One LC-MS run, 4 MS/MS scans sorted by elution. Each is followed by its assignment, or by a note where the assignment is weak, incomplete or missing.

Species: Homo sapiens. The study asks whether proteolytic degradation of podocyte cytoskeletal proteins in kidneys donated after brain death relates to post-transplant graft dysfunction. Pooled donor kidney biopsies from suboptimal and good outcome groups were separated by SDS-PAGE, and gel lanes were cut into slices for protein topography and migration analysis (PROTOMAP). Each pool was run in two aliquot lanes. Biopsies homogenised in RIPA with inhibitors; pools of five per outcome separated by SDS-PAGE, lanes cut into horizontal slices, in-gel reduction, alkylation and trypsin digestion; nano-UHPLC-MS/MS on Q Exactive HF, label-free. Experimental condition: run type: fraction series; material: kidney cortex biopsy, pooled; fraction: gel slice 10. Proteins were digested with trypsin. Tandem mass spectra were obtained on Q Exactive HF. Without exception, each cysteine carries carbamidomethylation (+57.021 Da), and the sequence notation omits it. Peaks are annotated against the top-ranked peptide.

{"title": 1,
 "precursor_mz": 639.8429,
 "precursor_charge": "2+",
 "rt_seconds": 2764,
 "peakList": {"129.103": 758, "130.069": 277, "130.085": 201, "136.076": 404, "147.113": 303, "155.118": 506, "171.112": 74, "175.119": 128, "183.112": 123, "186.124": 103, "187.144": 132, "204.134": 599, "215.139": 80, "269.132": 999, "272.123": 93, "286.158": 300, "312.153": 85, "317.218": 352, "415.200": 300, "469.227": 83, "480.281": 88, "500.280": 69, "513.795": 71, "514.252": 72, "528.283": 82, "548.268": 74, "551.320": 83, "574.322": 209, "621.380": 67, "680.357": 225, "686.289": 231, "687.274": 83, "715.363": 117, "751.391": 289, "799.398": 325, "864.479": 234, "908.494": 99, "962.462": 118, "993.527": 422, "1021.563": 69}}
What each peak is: y_1-H2O at 129.103, a_1 at 130.069, y_1-NH3 at 130.085, imm(Y) at 136.076, y_1 at 147.113, internal LG at 171.112, y_2-H2O at 186.124, y_2 at 204.134, b_2-NH3 at 269.132, internal AEA at 272.123, b_2 at 286.158, y_3 at 317.218, b_3 at 415.200, y_4 at 480.281, b_4 at 528.283, y_5 at 551.320, y_6 at 680.357, y_7 at 751.391, b_7 at 799.398, y_8 at 864.479, b_8 at 962.462, y_9 at 993.527
Putative peptide: (+26)-MKEIAEAYLGK [85%]
Share of listed intensity explained: 74%
Protein match: Heat shock cognate 71 kDa protein (HSPA8, P11142)
Location: 127-137
Taxon: Homo sapiens
Precursor neutral mass: 1277.671 Da

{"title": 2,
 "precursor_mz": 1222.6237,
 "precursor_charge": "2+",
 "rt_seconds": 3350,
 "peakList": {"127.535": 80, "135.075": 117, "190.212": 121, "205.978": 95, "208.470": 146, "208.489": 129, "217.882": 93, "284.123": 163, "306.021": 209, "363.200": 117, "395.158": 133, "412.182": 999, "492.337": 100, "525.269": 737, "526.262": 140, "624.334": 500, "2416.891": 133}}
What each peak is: b_2 at 284.123, b_3-NH3 at 395.158, b_3 at 412.182, b_4 at 525.269, b_5 at 624.334
Putative peptide: (+26)-EQQIVIQSSGGLSKDDIENMVK [40%]
Precursor neutral mass: 2443.233 Da

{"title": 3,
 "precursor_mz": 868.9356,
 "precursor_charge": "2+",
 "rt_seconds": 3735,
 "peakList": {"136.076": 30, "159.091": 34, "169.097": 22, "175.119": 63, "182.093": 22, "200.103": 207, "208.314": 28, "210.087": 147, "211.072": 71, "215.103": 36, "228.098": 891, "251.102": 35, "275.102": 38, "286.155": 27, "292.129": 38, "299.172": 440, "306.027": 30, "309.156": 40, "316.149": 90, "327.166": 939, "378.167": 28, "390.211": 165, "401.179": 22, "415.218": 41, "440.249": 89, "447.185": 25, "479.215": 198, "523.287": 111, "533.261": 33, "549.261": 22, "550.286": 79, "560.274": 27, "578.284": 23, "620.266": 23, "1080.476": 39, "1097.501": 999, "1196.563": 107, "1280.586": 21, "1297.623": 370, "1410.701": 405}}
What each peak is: imm(Y) at 136.076, internal PA at 169.097, y_1 at 175.119, a_2 at 200.103, b_2-H2O at 210.087, b_2-NH3 at 211.072, b_2 at 228.098, y_2-NH3 at 286.155, a_3 at 299.172, b_3-H2O at 309.156, b_3 at 327.166, y_3 at 390.211, b_4 at 440.249, b_5-H2O at 523.287, y_9^2 at 549.261, y_9-NH3 at 1080.476, y_9 at 1097.501, y_10 at 1196.563, y_11-NH3 at 1280.586, y_11 at 1297.623, y_12 at 1410.701
Putative peptide: (ac)-NAVITVPAYFNDSQR [75%]
Precursor neutral mass: 1735.857 Da

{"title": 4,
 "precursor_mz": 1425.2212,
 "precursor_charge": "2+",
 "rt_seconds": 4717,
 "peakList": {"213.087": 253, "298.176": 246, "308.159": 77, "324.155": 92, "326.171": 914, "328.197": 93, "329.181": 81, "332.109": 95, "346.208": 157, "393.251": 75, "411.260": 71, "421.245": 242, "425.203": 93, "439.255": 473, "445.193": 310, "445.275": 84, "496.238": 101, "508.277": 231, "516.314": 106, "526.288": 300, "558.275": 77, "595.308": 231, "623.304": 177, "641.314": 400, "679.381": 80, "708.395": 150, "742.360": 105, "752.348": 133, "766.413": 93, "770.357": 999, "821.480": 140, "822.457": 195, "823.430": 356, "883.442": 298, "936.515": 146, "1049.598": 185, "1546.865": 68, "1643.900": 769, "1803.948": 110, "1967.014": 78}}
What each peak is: b_2 at 213.087, a_3 at 298.176, b_3-H2O at 308.159, internal PPE at 324.155, b_3 at 326.171, y_3-H2O at 328.197, y_3-NH3 at 329.181, internal SDE at 332.109, y_3 at 346.208, a_4 at 411.260, b_4-H2O at 421.245, internal PPET at 425.203, b_4 at 439.255, internal LSDE at 445.193, y_4 at 445.275, internal PPETA at 496.238, b_5-H2O at 508.277, y_5 at 516.314, b_5 at 526.288, internal PPETAV at 595.308, b_6-H2O at 623.304, b_6 at 641.314, y_6 at 679.381, a_7 at 742.360, b_7-H2O at 752.348, y_7 at 766.413, b_7 at 770.357, y_16^2 at 822.457, y_8 at 823.430, b_8 at 883.442, y_9 at 936.515, y_10 at 1049.598, y_16 at 1643.900
Putative peptide: (+26)-EGILSDEIYCPPETAVLLGSYAVQAK [90%]
Share of listed intensity explained: 92%
Protein match: Ezrin (EZR, P15311)
Location: 108-133
Taxon: Homo sapiens
Precursor neutral mass: 2848.428 Da